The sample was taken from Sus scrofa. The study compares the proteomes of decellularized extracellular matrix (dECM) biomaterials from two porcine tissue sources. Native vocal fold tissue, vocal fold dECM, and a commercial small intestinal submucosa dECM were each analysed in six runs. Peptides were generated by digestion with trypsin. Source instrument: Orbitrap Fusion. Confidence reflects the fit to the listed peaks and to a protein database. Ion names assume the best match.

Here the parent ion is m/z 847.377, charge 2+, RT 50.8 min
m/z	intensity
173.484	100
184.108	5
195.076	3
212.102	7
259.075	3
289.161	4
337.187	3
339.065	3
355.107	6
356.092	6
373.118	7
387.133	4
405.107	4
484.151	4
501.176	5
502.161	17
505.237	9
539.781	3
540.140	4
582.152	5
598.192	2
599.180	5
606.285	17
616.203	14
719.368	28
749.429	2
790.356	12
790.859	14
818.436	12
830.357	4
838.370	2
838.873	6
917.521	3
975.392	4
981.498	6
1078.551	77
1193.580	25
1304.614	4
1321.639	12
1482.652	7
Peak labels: 289.161 is y2 | 505.237 is y4 | 606.285 is y5 | 719.368 is y6 | 818.436 is y7 | 981.498 is y8 | 1078.551 is y9 | 539.781 is y9++ | 1193.580 is y10 | 1321.639 is y11 | 1482.652 is y12 | 790.356 is y13++ | 212.102 is b2 | 373.118 is b3 | 501.176 is b4 | 616.203 is b5 | 975.392 is b8 | 1304.614 is y11-NH3 | 195.076 is b2-NH3 | 355.107 is b3-H2O | 356.092 is b3-NH3 | 484.151 is b4-NH3 | 598.192 is b5-H2O | 599.180 is b5-NH3 | 184.108 is a2 | 838.370 is precursor-H2O++ | 838.873 is precursor-NH3++ | 259.075 is PC[+58.0055] internal | 387.133 is PC[+58.0055]Q internal | 405.107 is C[+58.0055]QD internal | 502.161 is PC[+58.0055]QD internal | 790.859 is y13++ M+1
Possible identities: {"NPC[+58.0055]QDPYVLTSENR": "high, 99%"}
PTMs: carboxymethylation on C3
Formula: C70H108N20O27S
Calculated monoisotopic mass: 1692.7413 Da
Matched intensity: 73%
Order not shown by the fragments: S11-E12, N13-R14